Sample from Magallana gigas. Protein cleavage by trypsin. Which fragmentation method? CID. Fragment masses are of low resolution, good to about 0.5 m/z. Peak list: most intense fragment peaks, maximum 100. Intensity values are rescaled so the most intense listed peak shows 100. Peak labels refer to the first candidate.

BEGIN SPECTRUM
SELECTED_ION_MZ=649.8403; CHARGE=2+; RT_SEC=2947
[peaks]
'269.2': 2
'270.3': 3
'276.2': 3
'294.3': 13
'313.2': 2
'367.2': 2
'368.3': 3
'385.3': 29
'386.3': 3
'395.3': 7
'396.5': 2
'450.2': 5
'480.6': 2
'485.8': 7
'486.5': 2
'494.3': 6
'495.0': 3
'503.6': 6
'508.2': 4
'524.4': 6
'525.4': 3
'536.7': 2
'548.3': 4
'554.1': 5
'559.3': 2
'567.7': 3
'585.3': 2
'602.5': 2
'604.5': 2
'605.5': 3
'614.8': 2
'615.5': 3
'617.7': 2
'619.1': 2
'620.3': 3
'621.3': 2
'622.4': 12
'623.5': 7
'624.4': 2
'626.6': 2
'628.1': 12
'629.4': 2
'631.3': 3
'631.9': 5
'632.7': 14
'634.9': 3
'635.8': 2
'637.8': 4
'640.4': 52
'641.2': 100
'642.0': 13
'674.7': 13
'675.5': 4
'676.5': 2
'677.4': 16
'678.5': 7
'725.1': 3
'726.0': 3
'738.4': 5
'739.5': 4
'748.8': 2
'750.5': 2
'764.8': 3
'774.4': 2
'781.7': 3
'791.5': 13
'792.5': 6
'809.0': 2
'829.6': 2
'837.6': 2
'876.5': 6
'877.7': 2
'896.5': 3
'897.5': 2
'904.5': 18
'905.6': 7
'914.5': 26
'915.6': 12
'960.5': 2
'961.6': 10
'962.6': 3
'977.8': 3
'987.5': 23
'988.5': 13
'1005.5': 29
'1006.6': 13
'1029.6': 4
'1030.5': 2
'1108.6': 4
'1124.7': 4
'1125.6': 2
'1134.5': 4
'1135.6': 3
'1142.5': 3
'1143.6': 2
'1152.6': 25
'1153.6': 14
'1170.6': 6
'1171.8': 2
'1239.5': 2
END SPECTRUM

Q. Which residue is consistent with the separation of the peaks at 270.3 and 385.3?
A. The observed gap, 115.0, agrees with the residue mass of aspartate (D), 115.0.

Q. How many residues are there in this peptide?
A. It contains 10 residues.

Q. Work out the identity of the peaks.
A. 641.2 is precursor-H2O(2+), 385.3 is b3, 1005.5 is b8, 914.5 is y7, 1152.6 is b9, 987.5 is b8-H2O, 904.5 is b7, 677.4 is b5, 1153.6 is b9 isotope, 294.3 is y2, 1006.6 is b8 isotope, 791.5 is b6, 622.4 is y5, 915.6 is y7 isotope, 905.6 is b7 isotope, 395.3 is y3, 678.5 is b5 isotope, 623.5 is y5 isotope, 876.5 is a7, 792.5 is b6 isotope, 548.3 is b4, 1029.6 is y8, 1134.5 is b9-H2O, 270.3 is b2, 386.3 is b3 isotope, 368.3 is b3-NH3, 896.5 is y7-H2O, 276.2 is y2-H2O, 367.2 is b3-H2O, 396.5 is y3 isotope, 1030.5 is y8 isotope

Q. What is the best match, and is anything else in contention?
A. RLDYENLTFK
How sure: very strong, 99%
Alternatives: n/a

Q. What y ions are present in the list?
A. y2, y3, y5, y7 and y8.

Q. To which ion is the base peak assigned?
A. m/z 641.2 is due to precursor-H2O(2+), that is, the whole peptide after loss of water.

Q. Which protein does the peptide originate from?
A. Cadherin-23 (CGI_10025805, K1PXB6), residues 1057 to 1066; the same sequence is also encoded elsewhere (other genes: 2).